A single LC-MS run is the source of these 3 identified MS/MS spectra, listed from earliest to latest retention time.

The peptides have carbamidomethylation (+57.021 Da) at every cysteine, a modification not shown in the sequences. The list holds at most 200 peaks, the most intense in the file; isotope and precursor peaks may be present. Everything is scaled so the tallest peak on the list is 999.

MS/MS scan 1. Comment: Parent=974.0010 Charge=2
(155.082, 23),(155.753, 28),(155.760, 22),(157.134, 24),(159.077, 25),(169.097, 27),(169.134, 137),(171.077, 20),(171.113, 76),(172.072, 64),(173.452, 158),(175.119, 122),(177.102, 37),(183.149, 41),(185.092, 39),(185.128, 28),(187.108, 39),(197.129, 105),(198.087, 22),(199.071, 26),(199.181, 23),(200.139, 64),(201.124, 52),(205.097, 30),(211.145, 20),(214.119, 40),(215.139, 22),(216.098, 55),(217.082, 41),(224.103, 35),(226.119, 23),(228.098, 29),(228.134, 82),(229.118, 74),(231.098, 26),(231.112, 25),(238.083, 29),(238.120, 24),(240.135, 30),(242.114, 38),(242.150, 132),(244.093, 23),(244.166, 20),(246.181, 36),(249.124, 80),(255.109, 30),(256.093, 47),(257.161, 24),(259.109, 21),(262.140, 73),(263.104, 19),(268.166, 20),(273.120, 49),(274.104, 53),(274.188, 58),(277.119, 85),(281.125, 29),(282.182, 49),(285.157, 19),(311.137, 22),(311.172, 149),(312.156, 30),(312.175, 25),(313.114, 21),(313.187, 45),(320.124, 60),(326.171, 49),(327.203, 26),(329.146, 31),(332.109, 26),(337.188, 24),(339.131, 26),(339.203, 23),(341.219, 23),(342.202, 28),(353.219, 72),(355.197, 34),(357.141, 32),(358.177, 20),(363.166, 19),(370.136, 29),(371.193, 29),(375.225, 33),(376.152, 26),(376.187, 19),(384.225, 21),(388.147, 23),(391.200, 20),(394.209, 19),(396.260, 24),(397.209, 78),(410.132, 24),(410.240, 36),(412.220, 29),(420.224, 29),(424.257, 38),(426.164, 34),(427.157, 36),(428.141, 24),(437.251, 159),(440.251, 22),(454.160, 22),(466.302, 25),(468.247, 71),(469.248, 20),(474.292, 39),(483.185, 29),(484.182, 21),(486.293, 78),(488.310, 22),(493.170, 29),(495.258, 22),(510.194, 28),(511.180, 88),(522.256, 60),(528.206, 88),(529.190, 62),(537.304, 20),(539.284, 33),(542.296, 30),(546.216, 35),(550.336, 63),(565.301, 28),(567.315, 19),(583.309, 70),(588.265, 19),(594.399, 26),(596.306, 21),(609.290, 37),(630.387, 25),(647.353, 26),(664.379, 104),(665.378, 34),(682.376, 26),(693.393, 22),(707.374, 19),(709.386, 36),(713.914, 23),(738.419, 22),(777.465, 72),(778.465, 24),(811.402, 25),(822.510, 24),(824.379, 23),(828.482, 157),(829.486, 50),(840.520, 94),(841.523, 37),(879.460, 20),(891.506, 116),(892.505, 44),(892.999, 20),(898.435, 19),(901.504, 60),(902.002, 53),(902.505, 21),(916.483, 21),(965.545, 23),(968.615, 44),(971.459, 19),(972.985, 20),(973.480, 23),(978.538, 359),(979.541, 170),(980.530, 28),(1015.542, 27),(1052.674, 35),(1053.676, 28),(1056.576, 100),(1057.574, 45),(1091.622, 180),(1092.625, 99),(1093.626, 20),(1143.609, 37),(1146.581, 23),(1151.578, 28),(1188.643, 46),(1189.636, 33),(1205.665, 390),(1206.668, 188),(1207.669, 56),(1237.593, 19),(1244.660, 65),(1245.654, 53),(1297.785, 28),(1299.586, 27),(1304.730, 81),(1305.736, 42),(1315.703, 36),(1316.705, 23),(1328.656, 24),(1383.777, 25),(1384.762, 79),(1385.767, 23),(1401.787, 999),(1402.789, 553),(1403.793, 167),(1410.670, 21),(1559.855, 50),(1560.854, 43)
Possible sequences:
1. GNTN(+0.98)GTPVNLSNLNIYVR - 90%
Precursor mass error: +0.9 ppm | Backbone bonds with an ion: 15 of 17
Assignments: y1 +R (175.119), y2 +V (274.188), y3 +Y (437.251), y4 +I (550.336), y5 +N (664.379), y6 +L (777.465), y7 +N (891.506), y8 +S (978.538), y9 +L (1091.622), y10 +N (1205.665), y11 +V (1304.730), y12 +P (1401.787), y14 +GT (1559.855), b2 +GN (172.072), b3 +T (273.120), b4 +N(+0.98) (388.147), b6 +GT (546.216), y2-NH3 (257.161), y3-NH3 (420.224), y5-NH3 (647.353), y9-H2O++ (537.304), y10-NH3 (1188.643), y12-H2O (1383.777), y12-NH3 (1384.762), y16-H2O++ (879.460), b3-H2O (255.109), b3-NH3 (256.093), b4-H2O (370.136), b5-H2O (427.157), b5-NH3 (428.141), b6-H2O (528.206), b6-NH3 (529.190), internal-GT (159.077), internal-PV-CO (169.134), internal-PV (197.129), internal-NT-H2O (198.087), internal-TN(+0.98)-H2O (199.071), internal-NL-CO (200.139), internal-LS (201.124), internal-VN (214.119), internal-NT (216.098), internal-TN(+0.98) (217.082), internal-NL (228.134), internal-TN(+0.98)G (274.104), internal-PVN (311.172), internal-VNL (327.203), internal-LNI (341.219), internal-GTPV (355.197), internal-NIY (391.200), internal-TPVN (412.220), internal-PVNL (424.257), internal-PVN 13C (312.175), y5 13C (665.378), y6 13C (778.465), y7 13C (892.505), y8 13C (979.541), y9 13C (1092.625), y9 13C2 (1093.626), y10-NH3 13C (1189.636), y10 13C (1206.668), y10 13C2 (1207.669), y11 13C (1305.736), y12-NH3 13C (1385.767), y12 13C (1402.789), y12 13C2 (1403.793), y14 13C (1560.854)

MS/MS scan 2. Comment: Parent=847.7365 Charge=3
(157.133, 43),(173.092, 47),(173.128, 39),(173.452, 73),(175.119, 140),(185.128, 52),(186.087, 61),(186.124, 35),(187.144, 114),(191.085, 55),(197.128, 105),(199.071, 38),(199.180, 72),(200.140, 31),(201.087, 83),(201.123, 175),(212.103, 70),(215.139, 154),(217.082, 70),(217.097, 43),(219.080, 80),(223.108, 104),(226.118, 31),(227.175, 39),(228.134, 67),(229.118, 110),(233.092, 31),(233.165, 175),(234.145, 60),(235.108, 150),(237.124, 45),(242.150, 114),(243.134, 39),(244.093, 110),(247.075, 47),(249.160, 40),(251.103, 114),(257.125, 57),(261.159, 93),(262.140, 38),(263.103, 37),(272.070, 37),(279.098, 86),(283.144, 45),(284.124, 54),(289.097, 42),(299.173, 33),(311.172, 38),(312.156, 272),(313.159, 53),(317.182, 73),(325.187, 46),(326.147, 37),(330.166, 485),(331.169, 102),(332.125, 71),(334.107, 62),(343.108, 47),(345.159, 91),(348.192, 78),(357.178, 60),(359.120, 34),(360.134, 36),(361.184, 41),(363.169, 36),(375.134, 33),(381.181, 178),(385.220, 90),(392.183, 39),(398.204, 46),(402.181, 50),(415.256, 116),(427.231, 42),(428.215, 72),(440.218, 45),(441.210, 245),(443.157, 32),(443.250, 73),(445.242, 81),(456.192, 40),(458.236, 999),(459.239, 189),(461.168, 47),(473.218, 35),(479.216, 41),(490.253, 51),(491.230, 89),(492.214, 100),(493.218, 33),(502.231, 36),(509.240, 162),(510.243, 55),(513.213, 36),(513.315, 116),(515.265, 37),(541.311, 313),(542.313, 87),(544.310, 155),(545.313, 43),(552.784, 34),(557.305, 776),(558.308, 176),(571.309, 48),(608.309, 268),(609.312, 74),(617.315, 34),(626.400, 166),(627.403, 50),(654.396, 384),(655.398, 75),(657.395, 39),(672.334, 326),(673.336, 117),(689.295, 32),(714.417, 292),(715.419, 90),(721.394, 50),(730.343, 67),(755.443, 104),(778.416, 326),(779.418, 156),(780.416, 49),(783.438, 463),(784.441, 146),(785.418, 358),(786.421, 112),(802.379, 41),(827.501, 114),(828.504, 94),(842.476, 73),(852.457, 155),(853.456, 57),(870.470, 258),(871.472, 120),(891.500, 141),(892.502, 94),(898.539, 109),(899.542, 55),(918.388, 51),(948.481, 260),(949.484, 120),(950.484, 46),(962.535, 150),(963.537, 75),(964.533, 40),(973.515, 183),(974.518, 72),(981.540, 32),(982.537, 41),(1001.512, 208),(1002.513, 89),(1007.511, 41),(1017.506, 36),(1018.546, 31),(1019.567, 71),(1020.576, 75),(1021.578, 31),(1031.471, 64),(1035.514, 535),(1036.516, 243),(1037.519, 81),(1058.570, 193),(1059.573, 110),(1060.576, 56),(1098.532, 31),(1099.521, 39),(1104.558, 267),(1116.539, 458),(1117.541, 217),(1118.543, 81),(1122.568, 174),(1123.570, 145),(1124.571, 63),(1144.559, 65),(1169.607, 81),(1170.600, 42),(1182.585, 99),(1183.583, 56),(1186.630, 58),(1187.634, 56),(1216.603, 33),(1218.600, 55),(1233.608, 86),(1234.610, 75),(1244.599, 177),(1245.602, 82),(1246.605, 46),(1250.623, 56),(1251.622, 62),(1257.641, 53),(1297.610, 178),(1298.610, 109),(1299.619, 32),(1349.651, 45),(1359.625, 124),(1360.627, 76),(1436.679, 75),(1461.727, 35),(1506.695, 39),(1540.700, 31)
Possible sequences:
1. RVEGVIESMDQN(+0.98)FSYLDVPGER - 99%
Precursor mass error: +0.9 ppm | Backbone bonds with an ion: 17 of 21 | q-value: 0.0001
Assignments: y1 +R (175.119), y3 +GE (361.184), y4 +P (458.236), y5 +V (557.305), y6 +D (672.334), y7 +L (785.418), y8 +Y (948.481), y9 +S (1035.514), y10 +F (1182.585), y11 +N(+0.98) (1297.610), y13 +DQ (1540.700), b3 +RVE (385.220), b5 +GV (541.311), b6 +I (654.396), b7 +E (783.438), b8 +S (870.470), b9 +M (1001.512), b10 +D (1116.539), b11 +Q (1244.599), b12 +N(+0.98) (1359.625), b13 +F (1506.695), y4-NH3 (441.210), y9-H2O (1017.506), b8-H2O (852.457), b10-H2O (1098.532), b10-NH3 (1099.521), a5 (513.315), a6 (626.400), a7 (755.443), a8 (842.476), a9 (973.515), a11 (1216.603), internal-SM-CO (191.085), internal-VP (197.128), internal-ES-H2O (199.071), internal-VE-CO (201.123), internal-IE-CO (215.139), internal-ES (217.082), internal-FS-H2O (217.097), internal-SM (219.080), internal-SY-CO (223.108), internal-VE (229.118), internal-SY-H2O (233.092), internal-FS (235.108), internal-IE (243.134), internal-DQ (244.093), internal-MD (247.075), internal-SY (251.103), internal-N(+0.98)F (263.103), internal-PGE (284.124), internal-DVP (312.156), internal-IES (330.166), internal-SMD (334.107), internal-DQN(+0.98) (359.120), internal-MDQ (375.134), internal-YLD (392.183), internal-SYLD (479.216), internal-DVP 13C (313.159), internal-IES 13C (331.169), y4 13C (459.239), b5 13C (542.313), y5 13C (558.308), a6 13C (627.403), b6 13C (655.398), y6 13C (673.336), b7 13C (784.441), y7 13C (786.421), b8-H2O 13C (853.456), b8 13C (871.472), y8 13C (949.484), y8 13C2 (950.484), a9 13C (974.518), b9 13C (1002.513), y9 13C (1036.516), y9 13C2 (1037.519), b10 13C (1117.541), b10 13C2 (1118.543), y10 13C (1183.583), b11 13C (1245.602), b11 13C2 (1246.605), y11 13C (1298.610), y11 13C2 (1299.619), b12 13C (1360.627)

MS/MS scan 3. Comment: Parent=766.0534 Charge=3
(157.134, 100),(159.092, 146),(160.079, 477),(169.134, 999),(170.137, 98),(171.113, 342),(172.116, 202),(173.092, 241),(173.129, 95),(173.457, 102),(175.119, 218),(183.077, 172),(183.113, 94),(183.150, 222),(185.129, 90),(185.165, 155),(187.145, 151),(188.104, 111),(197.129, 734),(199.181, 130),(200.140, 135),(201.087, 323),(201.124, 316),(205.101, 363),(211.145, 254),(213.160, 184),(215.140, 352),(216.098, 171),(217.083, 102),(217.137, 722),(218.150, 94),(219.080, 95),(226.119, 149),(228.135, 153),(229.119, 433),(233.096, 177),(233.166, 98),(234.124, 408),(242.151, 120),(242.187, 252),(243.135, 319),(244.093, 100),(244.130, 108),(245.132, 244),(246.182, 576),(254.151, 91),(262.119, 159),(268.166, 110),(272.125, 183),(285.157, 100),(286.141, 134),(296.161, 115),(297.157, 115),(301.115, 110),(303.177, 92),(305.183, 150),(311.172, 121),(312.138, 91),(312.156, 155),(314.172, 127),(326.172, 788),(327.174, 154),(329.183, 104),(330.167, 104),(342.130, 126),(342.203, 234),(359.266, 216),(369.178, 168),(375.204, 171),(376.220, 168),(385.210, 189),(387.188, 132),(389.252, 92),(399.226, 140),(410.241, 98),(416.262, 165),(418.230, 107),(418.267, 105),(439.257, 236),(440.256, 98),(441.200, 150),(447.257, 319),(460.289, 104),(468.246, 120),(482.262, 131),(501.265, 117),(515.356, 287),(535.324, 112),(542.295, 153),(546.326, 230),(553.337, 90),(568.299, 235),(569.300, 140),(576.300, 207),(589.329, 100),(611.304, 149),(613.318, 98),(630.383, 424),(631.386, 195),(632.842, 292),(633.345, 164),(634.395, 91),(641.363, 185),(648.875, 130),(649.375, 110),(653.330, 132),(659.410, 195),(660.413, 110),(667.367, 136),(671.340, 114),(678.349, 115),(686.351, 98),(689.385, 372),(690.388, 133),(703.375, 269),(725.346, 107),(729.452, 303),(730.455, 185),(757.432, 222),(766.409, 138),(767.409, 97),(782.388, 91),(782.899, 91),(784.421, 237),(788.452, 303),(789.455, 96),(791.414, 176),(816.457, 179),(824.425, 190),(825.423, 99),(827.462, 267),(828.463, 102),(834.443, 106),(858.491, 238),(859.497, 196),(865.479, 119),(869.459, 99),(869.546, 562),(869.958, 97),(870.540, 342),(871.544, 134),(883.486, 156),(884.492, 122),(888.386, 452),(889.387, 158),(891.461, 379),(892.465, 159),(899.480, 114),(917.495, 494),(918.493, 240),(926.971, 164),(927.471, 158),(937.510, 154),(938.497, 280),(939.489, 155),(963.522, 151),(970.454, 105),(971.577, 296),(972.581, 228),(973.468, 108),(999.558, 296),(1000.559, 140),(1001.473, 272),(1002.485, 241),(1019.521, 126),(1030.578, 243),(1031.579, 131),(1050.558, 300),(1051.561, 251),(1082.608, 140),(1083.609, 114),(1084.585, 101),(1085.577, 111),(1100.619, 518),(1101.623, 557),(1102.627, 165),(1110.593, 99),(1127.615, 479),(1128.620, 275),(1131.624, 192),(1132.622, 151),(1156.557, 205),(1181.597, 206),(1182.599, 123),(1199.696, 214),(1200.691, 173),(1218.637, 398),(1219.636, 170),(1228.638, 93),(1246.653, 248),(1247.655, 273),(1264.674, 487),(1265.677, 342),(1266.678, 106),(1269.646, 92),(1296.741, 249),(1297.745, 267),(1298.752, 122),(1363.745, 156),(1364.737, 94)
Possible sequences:
1. NTWDKNEIIMSFINEANKK at M+1 - 90%
Backbone bonds with an ion: 11 of 18 | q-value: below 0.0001
Assignments: y3 +NKK (389.252), y4 +A (460.289), y5 +E (589.329), y6 +N (703.375), y7 +I (816.457), y8 +F (963.522), y8++ (482.262), y9 +S (1050.558), y10 +M (1181.597), b2 +NT (216.098), b7 (888.386), b8 +I (1001.473), y6-NH3 (686.351), a2 (188.104), a8 (973.468), W immonium (159.092), b7 13C (889.387), b8 13C (1002.485), y9 13C (1051.561), y10 13C (1182.599)

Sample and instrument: Sample species: Fusobacterium nucleatum subsp. nucleatum ATCC 23726. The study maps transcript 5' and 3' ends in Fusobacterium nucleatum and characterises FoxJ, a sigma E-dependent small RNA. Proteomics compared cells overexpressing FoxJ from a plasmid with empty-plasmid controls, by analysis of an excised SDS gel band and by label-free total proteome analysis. Experimental condition: strain: ATCC 23726; material: cells; genome: NZ_CP028109.1. The proteins had been digested by trypsin. Spectra were acquired by HCD fragmentation; the instrument was Orbitrap Fusion.